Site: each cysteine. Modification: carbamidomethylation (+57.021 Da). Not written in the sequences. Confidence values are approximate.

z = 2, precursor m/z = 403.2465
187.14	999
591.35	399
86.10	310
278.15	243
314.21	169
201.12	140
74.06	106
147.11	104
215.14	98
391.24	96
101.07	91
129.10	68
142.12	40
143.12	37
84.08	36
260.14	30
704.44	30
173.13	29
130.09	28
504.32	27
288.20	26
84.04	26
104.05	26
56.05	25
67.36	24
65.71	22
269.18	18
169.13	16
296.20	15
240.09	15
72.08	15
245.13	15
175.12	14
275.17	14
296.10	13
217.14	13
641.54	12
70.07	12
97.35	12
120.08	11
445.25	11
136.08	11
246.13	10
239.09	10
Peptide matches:
- TISLIMK	99%
Modifications: none
Elemental formula: C36H68N8O10S
Precursor error: +0.7 ppm
Intensity explained: 86%
Backbone bonds with an ion: 6 of 6
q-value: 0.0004
Source protein: Sulfide:quinone oxidoreductase, mitochondrial (SQOR, A0A8C0RIL1)
Peak identities: 147.11 y1, 278.15 y2, 391.24 y3, 504.32 y4, 591.35 y5, 704.44 y6, 215.14 b2, 129.10 y1-H2O, 130.09 y1-NH3, 260.14 y2-H2O, 74.06 a1, 187.14 a2, 173.13 internal-IS-CO, 201.12 internal-IS, 217.14 internal-IM-CO, 245.13 internal-IM, 296.20 internal-ISL-H2O, 314.21 internal-ISL, 445.25 internal-SLIM, 84.08 imm. K-NH3, 86.10 imm. L/I, 104.05 imm. M

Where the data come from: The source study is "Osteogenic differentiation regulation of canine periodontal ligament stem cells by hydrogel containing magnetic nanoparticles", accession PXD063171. Taxonomy: Canis lupus lupus. Proteins extracted in urea/TEAB with protease inhibitor (EasyPep kit), reduced with TCEP, alkylated with iodoacetamide, digested 3 h, cleaned up, dried and resuspended in 0.1% formic acid; analysed on a Q Exactive. Experimental condition: material: periodontal ligament stem cells. Protease: trypsin. The mass spectrometer used for acquisition was Q Exactive.